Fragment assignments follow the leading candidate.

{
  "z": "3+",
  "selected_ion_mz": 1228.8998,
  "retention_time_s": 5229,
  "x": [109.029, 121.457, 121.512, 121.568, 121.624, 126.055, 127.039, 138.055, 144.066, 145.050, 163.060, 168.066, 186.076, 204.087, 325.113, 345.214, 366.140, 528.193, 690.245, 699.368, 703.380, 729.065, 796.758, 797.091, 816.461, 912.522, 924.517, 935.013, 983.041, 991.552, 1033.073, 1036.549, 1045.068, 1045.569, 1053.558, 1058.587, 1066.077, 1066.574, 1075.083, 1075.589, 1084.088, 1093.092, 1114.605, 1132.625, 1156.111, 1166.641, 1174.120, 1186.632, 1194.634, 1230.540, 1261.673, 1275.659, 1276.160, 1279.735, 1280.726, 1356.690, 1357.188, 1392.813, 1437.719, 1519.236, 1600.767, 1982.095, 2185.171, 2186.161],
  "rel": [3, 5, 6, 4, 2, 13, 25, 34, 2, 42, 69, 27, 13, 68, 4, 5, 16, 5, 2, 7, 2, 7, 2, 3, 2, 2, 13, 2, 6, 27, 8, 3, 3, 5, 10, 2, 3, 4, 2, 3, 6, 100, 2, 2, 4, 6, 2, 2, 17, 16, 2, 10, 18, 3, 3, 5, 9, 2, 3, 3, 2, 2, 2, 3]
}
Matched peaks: oxonium HexNAc fragment = 138.055, oxonium HexNAc fragment = 144.066, oxonium HexNAc-2H2O = 168.066, oxonium HexNAc-H2O = 186.076, oxonium HexNAc = 204.087, y3 = 345.214, oxonium HexHexNAc = 366.140, oxonium Hex2HexNAc = 528.193, y6 = 699.368, b7 = 703.380, Y1+++ = 729.065, Y2+++ = 796.758, Y2+++ isotope = 797.091, b8 = 816.461, b9-NH3 = 912.522, y8 = 924.517, y17++ = 935.013, Y0++ = 991.552, y9 = 1053.558, b10 = 1058.587, Y1++ = 1093.092, y10 = 1166.641, Y2++ = 1194.634, Y3++ = 1275.659, Y3++ isotope = 1276.160, y11 = 1279.735, Y4++ = 1356.690, Y4++ isotope = 1357.188, y12 = 1392.813, Y5++ = 1437.719, Y0 = 1982.095, Y1 = 2185.171, Y1 isotope = 2186.161
Interpretation: IGFN[+1702.5813]GTLLIEPKPQEPTK
Reliability: 0.90
Modified residues: an N-glycan of composition HexNAc2Hex8 on N4 | Elemental formula: C155H254N24O77 | Calculated monoisotopic mass: 3683.6698 Da | Precursor error: +2.1 ppm | Cleavages seen: 8 of 17 | Order not shown by the fragments: G2-T6, P11-K12, P13-E15, P16-K18

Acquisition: The study examines protein phosphorylation changes in conditioned seeds of the root parasitic weed branched broomrape during early germination induced by the synthetic strigolactone analog rac-GR24. Conditioned seeds were treated with GR24 or water for 30 min and 6 h, and peptides before and after phosphopeptide enrichment were profiled. Only one run is deposited here. Recorded for this sample: organism: Phelipanche ramosa; material: seeds. The protease used was trypsin. The mass spectrometer used was Orbitrap Exploris 240, with HCD as the fragmentation method.